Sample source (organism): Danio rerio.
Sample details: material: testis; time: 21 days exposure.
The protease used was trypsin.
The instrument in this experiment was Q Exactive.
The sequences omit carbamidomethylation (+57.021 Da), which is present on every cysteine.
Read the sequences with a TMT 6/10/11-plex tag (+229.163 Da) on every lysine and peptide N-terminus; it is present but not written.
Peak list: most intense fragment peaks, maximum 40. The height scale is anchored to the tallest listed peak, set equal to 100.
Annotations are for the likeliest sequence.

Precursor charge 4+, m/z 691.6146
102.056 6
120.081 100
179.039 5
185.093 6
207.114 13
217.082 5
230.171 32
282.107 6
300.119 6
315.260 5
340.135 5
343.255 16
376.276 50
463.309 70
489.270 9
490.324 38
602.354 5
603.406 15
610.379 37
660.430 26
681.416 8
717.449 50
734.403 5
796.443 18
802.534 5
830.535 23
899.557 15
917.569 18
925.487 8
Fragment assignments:
ion	m/z
y1 +K	376.276
y2 +S	463.309
y3 +F	610.379
y4 +A	681.416
y5 +D	796.443
y6 +E	925.487
b1 +L	343.255
b2 +F	490.324
b3 +I	603.406
b4 +G	660.430
b5 +G	717.449
b6 +L	830.535
b7 +S	917.569
b7-H2O	899.557
a1	315.260
internal-DT	217.082
imm. E	102.056
imm. F	120.081
whole tag	230.171
Leading candidate: LFIGGLSFDTTEQSLEDAFSK (prob. 0.99)
Modified residues: only the fixed ones
Chemical formula: C120[13C]8H197N25[15N]2O40
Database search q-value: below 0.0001
Source protein: Cold-inducible RNA-binding protein A (cirbpa, Q566W6)
Position in protein: 7-27
Organism: Danio rerio
Measured neutral mass: 2762.429 Da